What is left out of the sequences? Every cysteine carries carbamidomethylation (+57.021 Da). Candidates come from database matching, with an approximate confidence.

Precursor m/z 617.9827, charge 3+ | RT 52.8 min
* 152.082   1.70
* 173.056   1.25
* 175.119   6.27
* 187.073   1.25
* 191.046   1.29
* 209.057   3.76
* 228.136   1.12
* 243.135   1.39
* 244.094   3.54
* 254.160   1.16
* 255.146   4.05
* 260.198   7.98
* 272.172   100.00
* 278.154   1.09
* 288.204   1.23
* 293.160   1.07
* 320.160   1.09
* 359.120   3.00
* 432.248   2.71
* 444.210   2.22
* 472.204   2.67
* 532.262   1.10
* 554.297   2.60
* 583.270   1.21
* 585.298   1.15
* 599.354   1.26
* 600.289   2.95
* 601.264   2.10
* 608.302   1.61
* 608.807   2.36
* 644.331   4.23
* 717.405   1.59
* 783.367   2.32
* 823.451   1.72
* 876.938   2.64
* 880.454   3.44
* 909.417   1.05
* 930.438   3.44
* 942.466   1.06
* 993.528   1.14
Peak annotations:
175.119 y1 +R
532.262 y4 +NWG
783.367 y7 +GGH
930.438 y8 +F
876.938 y16 2+
823.451 b8
Best match: VPTRPGNTVFGGHNWGR
Match confidence: high, 90%
PTMs: none; Error: -1.4 ppm; Share of listed intensity explained: 9%; Cleavages seen: 6 of 16; Source protein: Derlin (693079, Q2F6B5); Residues: 227-243; Protein's organism: Bombyx mori; Order not shown by the fragments: P2-T8, G11-H13, N14-G16

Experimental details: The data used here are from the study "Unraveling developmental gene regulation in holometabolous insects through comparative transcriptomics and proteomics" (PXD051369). Organism of origin: Bombyx mori. Sample details: material: whole animal; time: pupa, day 3 post-pupation; stage: pupa. Digest: trypsin. Instrument: Orbitrap Exploris 480 (fragmentation by HCD).